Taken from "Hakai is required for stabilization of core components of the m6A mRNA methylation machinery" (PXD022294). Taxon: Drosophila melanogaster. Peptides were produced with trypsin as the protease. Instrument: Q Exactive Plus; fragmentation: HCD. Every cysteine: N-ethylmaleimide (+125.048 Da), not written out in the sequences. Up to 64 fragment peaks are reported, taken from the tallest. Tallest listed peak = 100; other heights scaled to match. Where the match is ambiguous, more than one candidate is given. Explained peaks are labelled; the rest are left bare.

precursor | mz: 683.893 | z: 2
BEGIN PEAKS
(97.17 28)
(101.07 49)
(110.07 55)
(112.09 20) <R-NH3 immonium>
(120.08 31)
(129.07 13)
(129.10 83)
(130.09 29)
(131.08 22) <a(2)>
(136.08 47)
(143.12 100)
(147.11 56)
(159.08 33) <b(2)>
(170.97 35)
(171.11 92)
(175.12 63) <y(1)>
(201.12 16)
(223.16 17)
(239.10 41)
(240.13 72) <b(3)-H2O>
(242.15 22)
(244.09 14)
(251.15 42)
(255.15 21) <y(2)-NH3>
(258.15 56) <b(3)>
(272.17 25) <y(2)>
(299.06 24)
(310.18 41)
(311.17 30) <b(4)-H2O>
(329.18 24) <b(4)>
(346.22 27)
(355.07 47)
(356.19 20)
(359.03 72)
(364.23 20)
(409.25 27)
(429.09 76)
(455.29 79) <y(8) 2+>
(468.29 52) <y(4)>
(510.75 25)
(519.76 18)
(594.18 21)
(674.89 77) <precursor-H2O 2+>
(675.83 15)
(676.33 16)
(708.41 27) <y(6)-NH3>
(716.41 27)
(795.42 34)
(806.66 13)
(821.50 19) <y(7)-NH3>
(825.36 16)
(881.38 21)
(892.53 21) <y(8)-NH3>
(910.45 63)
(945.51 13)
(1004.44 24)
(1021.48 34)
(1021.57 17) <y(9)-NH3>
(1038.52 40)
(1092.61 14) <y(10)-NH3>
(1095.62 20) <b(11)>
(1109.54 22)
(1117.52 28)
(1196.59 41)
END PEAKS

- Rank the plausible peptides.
  #1 ASVAEAITRPVPR (99%)
Likely also present: GISAQDSAEVVYK/2 at m/z 683.85, with 147.11 [y(1)] | 171.11 [b(2)] | 310.18 [y(2)] | 409.25 [y(3)] | 795.42 [y(7)] | 910.45 [y(8)] | 1038.52 [y(9)] | 1109.54 [y(10)] | 1196.59 [y(11)]